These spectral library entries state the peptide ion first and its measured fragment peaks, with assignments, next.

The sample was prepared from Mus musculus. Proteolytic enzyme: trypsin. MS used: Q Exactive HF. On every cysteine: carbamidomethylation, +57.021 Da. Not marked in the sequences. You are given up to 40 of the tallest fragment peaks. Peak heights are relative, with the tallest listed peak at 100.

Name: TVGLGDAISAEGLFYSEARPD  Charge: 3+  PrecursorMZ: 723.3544
157.133,15 internal AI-CO / 171.113,14 internal GL / 173.129,34 a2 / 185.128,11 internal AI / 199.108,8 /
201.123,12 b2 / 231.098,39 y2 / 258.145,12 b3 / 283.144,50 internal FY-CO / 294.182,8 /
311.139,8 internal FY / 387.198,11 y3 / 398.204,8 / 444.219,8 internal SEAR / 458.235,50 y4 /
512.289,9 / 568.811,8 / 587.278,24 y5 / 596.302,14 b7-H2O / 607.282,12 /
626.334,18 / 674.307,85 y6 / 739.418,18 / 754.350,9 / 803.410,8 /
804.408,15 / 810.452,32 / 837.375,100 y7 / 916.489,13 / 921.483,20 /
938.509,21 / 984.444,83 y8 / 1039.552,33 / 1046.535,11 / 1053.528,15 b12-H2O /
1136.614,36 / 1154.542,23 y10 / 1161.562,38 / 1260.636,12 / 1441.659,12 y13
Estimated probability: 99%

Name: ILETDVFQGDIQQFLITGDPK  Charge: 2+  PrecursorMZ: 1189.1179
199.180,34 a2 / 226.155,15 y2-H2O / 227.176,32 b2 / 243.134,17 internal LE / 244.166,100 y2 /
276.134,14 internal FQ / 316.150,20 internal TDV / 328.115,12 internal ETD-H2O / 344.188,11 / 346.124,14 internal ETD /
356.219,13 b3 / 387.165,12 / 389.218,10 internal QFL / 399.187,12 y4-NH3 / 416.215,8 y4 /
427.181,12 / 429.234,9 / 445.188,11 / 459.209,19 internal LETD / 500.251,13 /
517.263,51 y5 / 530.286,10 / 540.268,10 / 554.282,12 b5-H2O / 558.279,16 /
572.296,21 b5 / 630.349,33 y6 / 671.366,10 b6 / 673.357,9 / 689.327,13 /
743.432,23 y7 / 800.355,19 / 802.409,16 / 890.501,18 y8 / 915.495,12 /
1018.560,12 y9 / 1146.620,9 y10 / 1259.698,13 y11 / 1431.746,38 y13 / 1706.877,20 y15
Estimated probability: 99%

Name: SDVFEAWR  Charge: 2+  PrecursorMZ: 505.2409
70.066,11 / 72.081,100 immonium V / 84.081,7 / 86.097,49 / 89.060,9 /
117.091,9 / 120.081,32 immonium F / 129.102,11 / 136.076,23 / 143.118,45 /
147.113,6 / 157.061,19 / 158.092,7 y1-NH3 / 171.149,6 / 175.072,14 a2 /
175.119,30 y1 / 177.102,9 / 203.066,27 b2 / 219.150,10 / 244.165,6 /
249.123,6 internal FE-CO / 256.202,37 / 265.165,7 / 277.119,8 internal FE / 284.123,11 b3-H2O /
284.196,10 / 288.203,16 / 302.136,9 b3 / 317.175,10 / 344.171,10 y2-NH3 /
361.197,7 y2 / 397.208,11 / 401.178,9 / 432.236,35 y3 / 514.263,17 /
561.278,46 y4 / 614.351,23 / 708.347,70 y5 / 727.444,9 / 807.410,19 y6
Estimated probability: 99%

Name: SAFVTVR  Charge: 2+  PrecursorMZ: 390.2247
57.071,8 / 60.045,12 a1 / 70.066,7 / 71.086,12 / 84.045,7 /
84.081,17 / 86.097,32 / 101.071,5 / 110.072,15 / 120.081,100 immonium F /
129.102,28 / 130.086,4 / 131.082,76 a2 / 136.076,7 / 143.155,22 /
147.113,6 / 149.023,88 / 158.092,13 y1-NH3 / 159.077,23 b2 / 167.034,12 /
173.104,16 / 173.128,8 internal VT-CO / 175.119,30 y1 / 201.123,7 internal VT / 209.104,11 /
219.149,27 internal FV-CO / 247.143,6 internal FV / 257.160,6 y2-NH3 / 261.124,4 / 274.188,4 y2 /
310.175,4 / 340.820,4 / 349.183,6 / 358.209,5 y3-NH3 / 375.235,60 y3 /
399.712,4 / 460.216,4 / 474.304,46 y4 / 590.325,5 / 621.372,30 y5
Estimated probability: 99%

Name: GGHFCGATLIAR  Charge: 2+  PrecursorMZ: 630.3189
110.072,94 immonium H / 120.081,4 immonium F / 136.076,34 / 138.066,4 / 150.066,4 /
158.092,4 y1-NH3 / 168.069,4 / 175.119,26 y1 / 182.082,4 / 195.088,4 internal GH /
197.128,5 internal TL-H2O / 207.113,9 / 215.139,7 internal TL / 216.207,4 / 224.095,37 /
224.115,9 a3 / 234.099,38 b3-H2O / 235.106,9 / 246.157,6 y2 / 252.109,76 b3 /
257.139,13 internal HF-CO / 272.170,5 / 285.134,11 internal HF / 336.148,7 / 359.240,4 y3 /
360.192,13 / 371.182,15 a4 / 399.178,8 b4 / 401.287,4 / 485.219,5 /
573.285,7 / 573.388,6 / 577.300,4 / 644.409,6 y6 / 701.431,49 y7 /
844.440,5 y8-NH3 / 861.462,100 y8 / 863.452,7 / 1008.530,94 y9 / 1167.571,9
Estimated probability: 99%